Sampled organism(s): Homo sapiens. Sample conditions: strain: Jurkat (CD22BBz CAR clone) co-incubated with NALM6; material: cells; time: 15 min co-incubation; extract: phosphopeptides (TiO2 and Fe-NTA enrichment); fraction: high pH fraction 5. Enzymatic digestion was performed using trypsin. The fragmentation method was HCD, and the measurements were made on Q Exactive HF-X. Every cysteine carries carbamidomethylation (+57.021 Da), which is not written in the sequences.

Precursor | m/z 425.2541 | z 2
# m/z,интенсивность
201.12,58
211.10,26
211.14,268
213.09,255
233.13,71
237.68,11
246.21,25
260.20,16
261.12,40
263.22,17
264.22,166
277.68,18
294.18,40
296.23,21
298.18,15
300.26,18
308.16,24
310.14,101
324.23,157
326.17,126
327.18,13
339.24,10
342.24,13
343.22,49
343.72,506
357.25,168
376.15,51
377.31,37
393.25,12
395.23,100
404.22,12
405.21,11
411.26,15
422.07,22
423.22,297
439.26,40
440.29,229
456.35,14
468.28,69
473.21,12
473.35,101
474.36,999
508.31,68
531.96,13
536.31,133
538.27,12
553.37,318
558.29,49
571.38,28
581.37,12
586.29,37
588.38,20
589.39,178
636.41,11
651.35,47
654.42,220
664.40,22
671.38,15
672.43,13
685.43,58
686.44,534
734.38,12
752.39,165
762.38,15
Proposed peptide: YPDPLIK(+4) (99%)
PTMs: a SILAC label on K7; Explained intensity: 66%; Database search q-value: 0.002; Measured neutral mass: 848.494 Da
Annotation: 211.14 [internal PL] | 213.09 [internal PD] | 233.13 [a2] | 237.68 [y4²⁺] | 246.21 [y2-H2O] | 261.12 [b2] | 264.22 [y2] | 310.14 [internal PDP] | 324.23 [internal PLI] | 326.17 [internal DPL] | 343.72 [y6²⁺] | 376.15 [b3] | 377.31 [y3] | 423.22 [internal PDPL] | 439.26 [internal DPLI] | 456.35 [y4-H2O] | 473.21 [b4] | 474.36 [y4] | 536.31 [internal PDPLI] | 558.29 [a5] | 571.38 [y5-H2O] | 586.29 [b5] | 589.39 [y5] | 686.44 [y6]